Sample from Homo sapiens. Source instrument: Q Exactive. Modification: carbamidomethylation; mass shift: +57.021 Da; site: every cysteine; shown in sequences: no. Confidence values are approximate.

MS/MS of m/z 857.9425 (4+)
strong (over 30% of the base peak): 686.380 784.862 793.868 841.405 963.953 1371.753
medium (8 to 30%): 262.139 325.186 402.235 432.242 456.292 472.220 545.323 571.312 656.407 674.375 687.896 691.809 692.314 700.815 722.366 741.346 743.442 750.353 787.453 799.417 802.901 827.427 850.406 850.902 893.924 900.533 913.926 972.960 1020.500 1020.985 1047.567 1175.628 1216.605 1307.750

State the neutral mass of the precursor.
3427.741 Da, found by subtracting 1.00728 from the m/z and multiplying the difference by 4.

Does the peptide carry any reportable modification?
Yes. Modification entry: oxidation on M10 and oxidation on M23.

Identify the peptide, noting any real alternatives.
LIHQSYHGTM[Oxidation]DTVSLSGTIPVQM[Oxidation]LLEIGLDK - confident

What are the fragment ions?
mz,ion
262.14,y2+
325.19,int PVQ
432.24,y4+
472.22,int PVQM[Oxidation]
545.32,y5+
674.38,y6+
686.38,y12++
691.81,b12-H2O++
692.31,b12-H2O++ iso1
700.82,b12++
741.35,b13-H2O++
750.35,b13++
784.86,b14-H2O++
787.45,y7+
793.87,b14++
841.41,b15-H2O++
850.41,b15++
850.90,b15++ iso1
893.92,b16++
900.53,y8+
913.93,b17-NH3++
963.95,b18-H2O++
972.96,b18++
1020.50,b9-NH3+
1020.99,b19-NH3++
1047.57,y9+
1175.63,y10+
1307.75,y12-CH4SO+
1371.75,y12+